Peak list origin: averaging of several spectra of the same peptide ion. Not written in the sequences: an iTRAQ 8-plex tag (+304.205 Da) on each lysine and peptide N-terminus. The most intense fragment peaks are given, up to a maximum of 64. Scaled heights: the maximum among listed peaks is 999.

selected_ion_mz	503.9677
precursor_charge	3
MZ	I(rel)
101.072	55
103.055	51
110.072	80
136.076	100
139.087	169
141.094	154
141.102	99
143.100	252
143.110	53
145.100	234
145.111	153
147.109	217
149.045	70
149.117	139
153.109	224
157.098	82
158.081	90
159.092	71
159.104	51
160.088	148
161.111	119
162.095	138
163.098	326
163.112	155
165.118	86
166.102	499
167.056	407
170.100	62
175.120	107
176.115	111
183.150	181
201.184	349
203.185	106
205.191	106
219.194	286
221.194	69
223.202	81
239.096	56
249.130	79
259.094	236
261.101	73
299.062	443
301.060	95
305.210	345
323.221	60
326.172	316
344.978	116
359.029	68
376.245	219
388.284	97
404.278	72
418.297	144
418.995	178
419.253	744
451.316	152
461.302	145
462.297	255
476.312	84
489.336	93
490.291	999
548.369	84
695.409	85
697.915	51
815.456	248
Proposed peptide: NAPLDFKP (prob. 0.99)
Monoisotopic mass: 1508.8812 Da | Intensity explained: 26% | Bonds covered: 5 of 7 | Protein: Tol-Pal system protein TolA (tolA, P19934) | Protein positions: 414-421 | Organism: Escherichia coli | Order taken from the database: P3-D5
Fragment ions: 490.291 b2 | 419.253 b1 | 305.210 whole tag | 326.172 int(PLD) | 815.456 b5 | 695.409 int(DFK) | 548.369 y2 | 697.915 b7²⁺

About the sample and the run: The biological material was derived from Escherichia coli. The data were collected using HCD fragmentation.